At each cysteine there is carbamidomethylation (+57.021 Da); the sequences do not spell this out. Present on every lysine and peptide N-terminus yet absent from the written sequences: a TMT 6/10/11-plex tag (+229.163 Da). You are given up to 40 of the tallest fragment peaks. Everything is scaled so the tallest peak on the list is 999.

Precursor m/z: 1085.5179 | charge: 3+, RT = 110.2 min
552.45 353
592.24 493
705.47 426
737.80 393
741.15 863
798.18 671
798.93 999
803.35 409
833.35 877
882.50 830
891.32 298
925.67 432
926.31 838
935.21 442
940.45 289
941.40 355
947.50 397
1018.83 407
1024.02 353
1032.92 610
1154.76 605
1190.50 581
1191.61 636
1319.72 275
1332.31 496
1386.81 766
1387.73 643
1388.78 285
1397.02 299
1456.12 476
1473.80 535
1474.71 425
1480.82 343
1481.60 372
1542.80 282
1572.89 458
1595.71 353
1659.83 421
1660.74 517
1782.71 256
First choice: DSGQWHYFDDN[Deamidated]SVSPVNENQIESK (0.85)
Mods: deamidation on N11
Calculated monoisotopic mass: 3253.5206 Da
Error: +3.5 ppm
Share of listed intensity explained: 66%
Backbone bonds with an ion: 16 of 23
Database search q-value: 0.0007
Protein match: Ubiquitin carboxyl-terminal hydrolase 11 (USP11, P51784)
Taxon: Homo sapiens
Measured neutral mass: 3253.532 Da
Peak labels:
- 552.45: b_7(2+)
- 592.24: y_3
- 705.47: y_4
- 741.15: b_10(2+)
- 803.35: b_5
- 833.35: y_5
- 882.50: b_13-H2O(2+)
- 891.32: b_13(2+)
- 935.21: b_14(2+)
- 940.45: b_6
- 947.50: y_6
- 1032.92: b_16(2+)
- 1154.76: b_18(2+)
- 1190.50: y_8
- 1319.72: y_20(2+)
- 1332.31: b_21(2+)
- 1386.81: y_10
- 1387.73: y_10 iso1
- 1397.02: b_22(2+)
- 1456.12: y_23(2+)
- 1473.80: y_11
- 1474.71: y_11 iso1
- 1572.89: y_12
- 1595.71: b_11
- 1659.83: y_13
- 1660.74: y_13 iso1

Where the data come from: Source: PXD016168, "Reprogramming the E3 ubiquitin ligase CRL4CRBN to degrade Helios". The analysed material came from Homo sapiens. Proteolysis: trypsin. The instrument was Orbitrap Fusion Lumos, and the fragmentation method was CID. Fragment tolerance: 0.5 m/z.